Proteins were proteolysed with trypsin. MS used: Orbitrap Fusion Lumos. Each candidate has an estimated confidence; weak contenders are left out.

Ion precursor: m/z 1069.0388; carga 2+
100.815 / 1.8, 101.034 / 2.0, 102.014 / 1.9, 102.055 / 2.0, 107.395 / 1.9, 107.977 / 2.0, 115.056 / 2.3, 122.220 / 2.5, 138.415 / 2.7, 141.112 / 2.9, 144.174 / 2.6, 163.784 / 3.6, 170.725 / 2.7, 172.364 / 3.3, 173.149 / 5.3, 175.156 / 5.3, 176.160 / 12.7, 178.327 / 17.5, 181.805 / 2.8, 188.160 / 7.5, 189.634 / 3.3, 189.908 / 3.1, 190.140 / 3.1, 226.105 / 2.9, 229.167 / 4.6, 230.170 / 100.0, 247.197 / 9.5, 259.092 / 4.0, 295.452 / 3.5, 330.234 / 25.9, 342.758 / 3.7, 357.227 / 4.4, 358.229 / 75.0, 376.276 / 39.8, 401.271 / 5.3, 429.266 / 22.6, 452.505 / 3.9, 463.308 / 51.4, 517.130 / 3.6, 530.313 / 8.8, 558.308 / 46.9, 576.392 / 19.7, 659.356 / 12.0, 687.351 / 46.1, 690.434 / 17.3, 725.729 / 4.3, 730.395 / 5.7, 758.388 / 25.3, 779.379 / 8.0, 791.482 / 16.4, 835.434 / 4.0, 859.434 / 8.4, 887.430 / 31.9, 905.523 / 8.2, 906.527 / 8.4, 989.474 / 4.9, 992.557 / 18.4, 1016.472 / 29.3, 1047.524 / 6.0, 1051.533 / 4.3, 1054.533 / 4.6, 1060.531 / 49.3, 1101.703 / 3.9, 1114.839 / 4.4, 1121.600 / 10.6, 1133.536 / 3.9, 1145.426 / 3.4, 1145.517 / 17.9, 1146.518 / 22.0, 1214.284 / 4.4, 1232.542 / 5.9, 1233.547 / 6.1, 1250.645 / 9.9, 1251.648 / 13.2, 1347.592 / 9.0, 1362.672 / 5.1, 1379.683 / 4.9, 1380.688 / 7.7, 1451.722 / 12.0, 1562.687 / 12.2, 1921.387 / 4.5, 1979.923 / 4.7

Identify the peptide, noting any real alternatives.
[TMT6plex]-QAEEAEEQ[Deamidated]SNTNLSK[TMT6plex] - very high

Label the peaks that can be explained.
102.06: imm E, 230.17: tag ion, 259.09: int(EE), 330.23: a1, 358.23: b1, 376.28: y1, 401.27: a2, 429.27: b2, 463.31: y2, 530.31: a3, 558.31: b3, 576.39: y3, 659.36: a4, 687.35: b4, 690.43: y4, 730.40: a5, 758.39: b5, 791.48: y5, 859.43: a6, 887.43: b6, 905.52: y6, 906.53: y6 iso1, 992.56: y7, 1016.47: b7, 1060.53: prec-NH3++, 1121.60: y8, 1145.52: b8, 1146.52: b8 iso1, 1232.54: b9, 1233.55: b9 iso1, 1250.65: y9, 1251.65: y9 iso1, 1379.68: y10, 1380.69: y10 iso1